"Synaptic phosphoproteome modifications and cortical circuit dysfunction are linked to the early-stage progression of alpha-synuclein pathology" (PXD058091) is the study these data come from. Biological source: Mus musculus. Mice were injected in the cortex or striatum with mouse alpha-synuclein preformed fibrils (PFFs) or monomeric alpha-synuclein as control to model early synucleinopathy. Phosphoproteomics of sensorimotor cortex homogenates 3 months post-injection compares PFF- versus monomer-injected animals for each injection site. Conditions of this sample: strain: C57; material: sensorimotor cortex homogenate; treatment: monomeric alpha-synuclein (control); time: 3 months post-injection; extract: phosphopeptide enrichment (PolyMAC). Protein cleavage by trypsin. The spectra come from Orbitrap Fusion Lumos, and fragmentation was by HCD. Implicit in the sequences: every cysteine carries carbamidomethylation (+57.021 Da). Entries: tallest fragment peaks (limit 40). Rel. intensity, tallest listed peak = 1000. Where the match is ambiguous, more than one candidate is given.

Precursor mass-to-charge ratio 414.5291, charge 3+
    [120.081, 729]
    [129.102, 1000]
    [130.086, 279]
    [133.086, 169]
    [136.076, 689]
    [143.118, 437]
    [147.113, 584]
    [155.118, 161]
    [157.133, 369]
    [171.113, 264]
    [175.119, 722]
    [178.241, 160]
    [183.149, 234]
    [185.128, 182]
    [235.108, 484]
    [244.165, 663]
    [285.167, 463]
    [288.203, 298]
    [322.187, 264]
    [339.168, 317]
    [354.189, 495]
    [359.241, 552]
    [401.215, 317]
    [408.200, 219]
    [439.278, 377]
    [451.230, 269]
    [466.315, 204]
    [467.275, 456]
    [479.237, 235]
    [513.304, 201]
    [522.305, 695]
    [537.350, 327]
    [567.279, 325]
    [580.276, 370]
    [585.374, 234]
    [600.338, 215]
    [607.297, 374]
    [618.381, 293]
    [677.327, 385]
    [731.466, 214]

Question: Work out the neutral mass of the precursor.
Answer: Computed: 1240.565 Da. Method: (m/z − 1.00728) × 3.

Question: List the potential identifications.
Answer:
- RQS[+79.9663]IPEEFR (confidence 0.99)

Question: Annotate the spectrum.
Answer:
ion	m/z
immonium F	120.081
y1+	175.119
b3-H3PO4+	354.189
b2+	285.167
b4-H3PO4+	467.275
y5+	677.327
y4+	580.276
y5++	339.168
y3+	451.230
y2+	322.187
Probable co-eluting peptide: GGGHVAQIYAIR (3+), giving y2+ 288.203, y3+ 359.241, b5+ 408.200, b6+ 479.237, y4+ 522.305, b7+ 607.297